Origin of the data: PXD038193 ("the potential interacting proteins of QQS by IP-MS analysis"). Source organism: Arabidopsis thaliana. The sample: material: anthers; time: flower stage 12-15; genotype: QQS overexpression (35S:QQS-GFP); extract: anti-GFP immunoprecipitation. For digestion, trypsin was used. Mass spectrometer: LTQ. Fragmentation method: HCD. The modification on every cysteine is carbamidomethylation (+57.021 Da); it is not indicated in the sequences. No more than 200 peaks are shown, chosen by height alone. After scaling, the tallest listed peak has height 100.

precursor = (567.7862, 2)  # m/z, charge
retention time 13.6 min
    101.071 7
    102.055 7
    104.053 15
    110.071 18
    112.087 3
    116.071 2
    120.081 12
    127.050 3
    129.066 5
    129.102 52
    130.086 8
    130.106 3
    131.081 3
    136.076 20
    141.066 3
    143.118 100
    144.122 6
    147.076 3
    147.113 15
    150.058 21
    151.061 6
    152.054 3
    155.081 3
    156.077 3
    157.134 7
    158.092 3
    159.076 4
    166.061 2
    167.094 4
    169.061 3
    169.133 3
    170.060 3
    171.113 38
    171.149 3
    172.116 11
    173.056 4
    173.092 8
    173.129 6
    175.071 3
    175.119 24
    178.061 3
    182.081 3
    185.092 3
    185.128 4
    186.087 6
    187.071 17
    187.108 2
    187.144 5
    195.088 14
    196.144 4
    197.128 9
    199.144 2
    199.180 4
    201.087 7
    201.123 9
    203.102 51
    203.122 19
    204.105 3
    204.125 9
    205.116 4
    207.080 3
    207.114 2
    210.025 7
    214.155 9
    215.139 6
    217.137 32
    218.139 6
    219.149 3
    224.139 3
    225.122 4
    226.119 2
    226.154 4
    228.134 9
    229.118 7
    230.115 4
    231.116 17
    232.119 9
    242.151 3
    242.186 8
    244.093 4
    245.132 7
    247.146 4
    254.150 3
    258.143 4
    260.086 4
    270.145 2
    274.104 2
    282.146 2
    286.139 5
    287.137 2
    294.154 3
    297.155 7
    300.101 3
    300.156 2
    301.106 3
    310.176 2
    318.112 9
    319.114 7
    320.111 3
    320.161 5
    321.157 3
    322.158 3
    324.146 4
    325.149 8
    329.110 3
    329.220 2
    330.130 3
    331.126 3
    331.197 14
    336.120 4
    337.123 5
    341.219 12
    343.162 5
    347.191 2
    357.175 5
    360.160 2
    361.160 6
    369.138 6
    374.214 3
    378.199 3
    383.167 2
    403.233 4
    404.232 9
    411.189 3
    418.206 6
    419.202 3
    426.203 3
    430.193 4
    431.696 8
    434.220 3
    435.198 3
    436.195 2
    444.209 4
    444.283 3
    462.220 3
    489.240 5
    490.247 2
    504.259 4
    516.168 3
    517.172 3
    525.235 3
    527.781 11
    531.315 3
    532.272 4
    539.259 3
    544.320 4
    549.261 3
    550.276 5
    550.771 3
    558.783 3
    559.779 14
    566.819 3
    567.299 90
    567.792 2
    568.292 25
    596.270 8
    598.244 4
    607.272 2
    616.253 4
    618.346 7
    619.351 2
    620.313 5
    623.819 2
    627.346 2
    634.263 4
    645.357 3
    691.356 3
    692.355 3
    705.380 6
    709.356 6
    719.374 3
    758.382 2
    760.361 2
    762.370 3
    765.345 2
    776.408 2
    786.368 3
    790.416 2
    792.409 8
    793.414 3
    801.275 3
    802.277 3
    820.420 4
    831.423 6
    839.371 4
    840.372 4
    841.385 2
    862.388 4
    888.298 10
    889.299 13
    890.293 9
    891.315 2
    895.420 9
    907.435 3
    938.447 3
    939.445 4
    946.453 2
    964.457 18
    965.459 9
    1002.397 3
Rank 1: GLGDSSSSLKPS
Certainty: 0.99
Also possible: none found
Mods: none
Elemental formula: C46H79N13O20
Error: +1.2 ppm
Taxon: Arabidopsis thaliana
Precursor neutral mass: 1133.558 Da
Peptide ends: one end was not made by the enzyme
What each peak is:
- a2, 143.118
- a2 iso1, 144.122
- b2, 171.113
- b2 iso1, 172.116
- y2-H2O, 185.092
- y2, 203.102
- y2 iso1, 204.105
- b3, 228.134
- internal-GDS, 260.086
- internal-LGD, 286.139
- b4-H2O, 325.149
- internal-SLK, 329.220
- y3, 331.197
- b4, 343.162
- b5, 430.193
- y4, 444.283
- y5, 531.315
- precursor-H2O++, 558.783
- y6, 618.346
- y6 iso1, 619.351
- y7, 705.380
- b9-H2O, 786.368
- y8, 792.409
- y8 iso1, 793.414
- y9, 907.435
- y10-H2O, 946.453
- y10, 964.457
- y10 iso1, 965.459